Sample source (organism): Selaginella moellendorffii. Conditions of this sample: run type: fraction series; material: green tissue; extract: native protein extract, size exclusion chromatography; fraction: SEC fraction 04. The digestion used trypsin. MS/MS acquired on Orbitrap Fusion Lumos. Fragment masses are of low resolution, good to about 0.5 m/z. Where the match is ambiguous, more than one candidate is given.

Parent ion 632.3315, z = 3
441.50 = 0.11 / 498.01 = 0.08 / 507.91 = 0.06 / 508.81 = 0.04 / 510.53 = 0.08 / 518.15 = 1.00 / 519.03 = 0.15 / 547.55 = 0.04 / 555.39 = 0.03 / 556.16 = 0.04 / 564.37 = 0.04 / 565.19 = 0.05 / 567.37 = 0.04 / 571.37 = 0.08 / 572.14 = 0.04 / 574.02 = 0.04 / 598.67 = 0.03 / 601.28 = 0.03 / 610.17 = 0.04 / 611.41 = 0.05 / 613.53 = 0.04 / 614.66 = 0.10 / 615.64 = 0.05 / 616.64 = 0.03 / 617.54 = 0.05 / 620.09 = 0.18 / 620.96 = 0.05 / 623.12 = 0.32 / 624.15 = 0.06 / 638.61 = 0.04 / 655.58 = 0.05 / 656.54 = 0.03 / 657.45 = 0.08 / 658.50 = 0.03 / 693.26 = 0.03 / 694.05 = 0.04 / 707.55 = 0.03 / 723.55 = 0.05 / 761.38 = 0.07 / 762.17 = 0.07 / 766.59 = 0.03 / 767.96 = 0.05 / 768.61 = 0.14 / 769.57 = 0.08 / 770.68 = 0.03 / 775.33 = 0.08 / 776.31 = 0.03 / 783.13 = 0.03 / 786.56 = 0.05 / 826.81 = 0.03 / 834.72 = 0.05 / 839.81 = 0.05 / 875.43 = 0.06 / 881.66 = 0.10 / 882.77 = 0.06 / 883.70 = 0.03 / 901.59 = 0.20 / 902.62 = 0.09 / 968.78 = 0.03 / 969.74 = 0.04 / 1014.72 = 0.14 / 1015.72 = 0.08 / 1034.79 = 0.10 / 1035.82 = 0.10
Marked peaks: 441.50 [b8++]; 498.01 [b9++]; 507.91 [y8++]; 620.09 [b11++]; 655.58 [b6]; 657.45 [y5]; 658.50 [y5 M+1]; 768.61 [b7]; 786.56 [y6]; 881.66 [b8]; 882.77 [b8 M+1]; 901.59 [y7]; 902.62 [y7 M+1]; 1014.72 [y8]; 1015.72 [y8 M+1]
Best match: DIKPSNILLDEFYEAK
Probability: 99%
Mods: none
Molecular formula: C87H135N19O28
Monoisotopic mass: 1893.9724 Da
Intensity explained: 28%
Bonds covered: 6 of 15
Neutral mass: 1893.973 Da